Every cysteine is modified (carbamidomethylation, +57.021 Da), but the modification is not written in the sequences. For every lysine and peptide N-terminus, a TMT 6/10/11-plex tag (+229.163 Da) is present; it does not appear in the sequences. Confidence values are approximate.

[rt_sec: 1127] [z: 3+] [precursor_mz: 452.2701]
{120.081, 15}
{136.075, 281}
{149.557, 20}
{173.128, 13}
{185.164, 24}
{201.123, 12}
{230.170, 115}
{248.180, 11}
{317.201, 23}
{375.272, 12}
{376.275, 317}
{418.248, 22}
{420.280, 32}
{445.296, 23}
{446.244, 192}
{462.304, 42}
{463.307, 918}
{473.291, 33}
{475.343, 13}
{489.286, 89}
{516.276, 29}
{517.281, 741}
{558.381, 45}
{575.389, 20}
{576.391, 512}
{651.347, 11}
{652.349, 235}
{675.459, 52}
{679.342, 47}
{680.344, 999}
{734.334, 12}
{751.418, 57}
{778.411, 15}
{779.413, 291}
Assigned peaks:
ion	m/z
y(1)	376.275
y(2)	463.307
y(3)	576.391
y(4)	675.459
b(1)	317.201
b(2)	446.244
b(3)	517.281
b(4)	680.344
b(5)	779.413
y(2)-H2O	445.296
y(3)-H2O	558.381
a(2)	418.248
a(3)	489.286
a(4)	652.349
a(5)	751.418
internal-LS-CO	173.128
internal-LS	201.123
immonium Y	136.075
intact tag	230.170
Candidate sequences:
1. SEAYVLSK	confident, 99%
Precursor mass error: -1.8 ppm; Share of listed intensity explained: 94%; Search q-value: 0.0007; Protein: mitochondrial processing peptidase (CTHT_0055060, G0SBW8); Location: 291-298; Species: Chaetomium thermophilum; Neutral mass: 1353.788 Da; Stretches of unproven order: none

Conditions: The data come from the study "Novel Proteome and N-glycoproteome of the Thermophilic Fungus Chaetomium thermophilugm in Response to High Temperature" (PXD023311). Sample: Thermochaetoides thermophila. Sample conditions: strain: CGMCC 3.17990; material: mycelium; medium: CCM medium; time: 3 days growth; temperature: 30, 50 and 55 °C mixed in one TMT set; fraction: 5. Digested with trypsin. Acquisition details: instrument Q Exactive Plus, fragmentation HCD.